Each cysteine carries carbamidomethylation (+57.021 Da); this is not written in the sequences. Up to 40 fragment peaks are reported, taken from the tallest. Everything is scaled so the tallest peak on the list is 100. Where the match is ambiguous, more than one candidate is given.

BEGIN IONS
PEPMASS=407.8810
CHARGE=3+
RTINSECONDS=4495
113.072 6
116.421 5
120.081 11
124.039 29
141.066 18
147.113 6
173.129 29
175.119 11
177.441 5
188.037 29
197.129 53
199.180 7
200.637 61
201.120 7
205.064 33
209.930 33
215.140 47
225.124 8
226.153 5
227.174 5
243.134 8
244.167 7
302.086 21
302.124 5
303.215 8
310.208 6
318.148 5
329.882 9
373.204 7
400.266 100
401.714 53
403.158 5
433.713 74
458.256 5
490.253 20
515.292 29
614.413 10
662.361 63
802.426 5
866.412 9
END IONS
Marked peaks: 175.119 -> y1, 303.215 -> y2, 400.266 -> y3, 200.637 -> y3^2, 515.292 -> y4, 662.361 -> y5, 866.412 -> y7, 433.713 -> y7^2, 490.253 -> y8^2, 243.134 -> b2, 401.714 -> y7-CH4SO^2, 458.256 -> y8-CH4SO^2, 225.124 -> b2-H2O, 215.140 -> a2, 199.180 -> internal LI-CO, 205.064 -> internal GM[+15.9949], 226.153 -> internal PK, 227.174 -> internal LI, 318.148 -> internal IGM[+15.9949], 120.081 -> imm F
Interpretation: ELIGM[+15.9949]FDPKR
P(correct): 0.99
Formula: C54H88N14O16S
Calculated mass: 1220.6223 Da
Bonds covered: 7 of 9
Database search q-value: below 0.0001
Residues whose order the peaks leave open: E1-L2, G4-M5

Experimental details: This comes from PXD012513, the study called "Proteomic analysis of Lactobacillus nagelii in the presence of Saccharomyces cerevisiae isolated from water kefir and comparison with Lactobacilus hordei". Enzyme used for proteolysis: trypsin. Data were collected with HCD fragmentation on Q Exactive HF.